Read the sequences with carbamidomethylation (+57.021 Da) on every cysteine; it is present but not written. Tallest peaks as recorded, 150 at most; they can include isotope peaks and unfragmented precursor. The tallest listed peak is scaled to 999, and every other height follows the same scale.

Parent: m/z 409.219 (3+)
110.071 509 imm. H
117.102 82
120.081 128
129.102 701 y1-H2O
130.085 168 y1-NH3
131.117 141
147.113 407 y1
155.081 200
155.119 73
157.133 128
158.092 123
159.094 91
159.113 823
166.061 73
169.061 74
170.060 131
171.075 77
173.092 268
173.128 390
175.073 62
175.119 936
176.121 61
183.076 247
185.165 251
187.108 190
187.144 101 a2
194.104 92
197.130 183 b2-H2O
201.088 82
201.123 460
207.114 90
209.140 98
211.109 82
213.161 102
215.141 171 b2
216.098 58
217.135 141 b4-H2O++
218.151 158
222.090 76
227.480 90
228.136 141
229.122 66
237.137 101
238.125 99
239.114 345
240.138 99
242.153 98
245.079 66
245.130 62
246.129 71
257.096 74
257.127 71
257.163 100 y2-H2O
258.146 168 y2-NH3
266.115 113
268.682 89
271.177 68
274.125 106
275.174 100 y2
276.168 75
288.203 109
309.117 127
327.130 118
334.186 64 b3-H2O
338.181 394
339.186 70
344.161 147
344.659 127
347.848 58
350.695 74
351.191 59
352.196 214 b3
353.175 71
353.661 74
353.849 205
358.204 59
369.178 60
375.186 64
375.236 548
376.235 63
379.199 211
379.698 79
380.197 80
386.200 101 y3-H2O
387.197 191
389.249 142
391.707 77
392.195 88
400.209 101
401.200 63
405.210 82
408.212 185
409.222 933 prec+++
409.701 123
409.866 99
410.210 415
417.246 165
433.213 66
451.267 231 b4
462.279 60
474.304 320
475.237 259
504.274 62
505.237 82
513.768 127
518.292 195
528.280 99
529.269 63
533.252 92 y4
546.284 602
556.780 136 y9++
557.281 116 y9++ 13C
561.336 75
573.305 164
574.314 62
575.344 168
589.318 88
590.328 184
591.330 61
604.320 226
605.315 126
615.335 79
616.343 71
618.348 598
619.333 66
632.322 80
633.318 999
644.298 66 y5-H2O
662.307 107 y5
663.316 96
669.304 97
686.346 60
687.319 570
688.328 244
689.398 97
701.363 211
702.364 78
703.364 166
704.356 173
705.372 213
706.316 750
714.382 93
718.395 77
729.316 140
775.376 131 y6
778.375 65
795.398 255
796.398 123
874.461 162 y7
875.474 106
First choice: LTHVLEEEQK
Match probability: 0.99
Molecular formula: C53H88N14O19; Explained intensity: 20%; Bond coverage: 8 of 9; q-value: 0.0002; Protein's organism: Bos taurus; Neutral mass: 1224.635 Da; Residues the ladder does not order: none

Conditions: Sample origin: Bos taurus. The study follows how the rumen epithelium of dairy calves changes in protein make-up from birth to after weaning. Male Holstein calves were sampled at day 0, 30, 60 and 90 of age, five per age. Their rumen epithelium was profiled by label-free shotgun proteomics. Sample details: strain: Holstein; material: rumen epithelium. Proteolysis was carried out with trypsin. Acquisition: HCD on Q Exactive HF.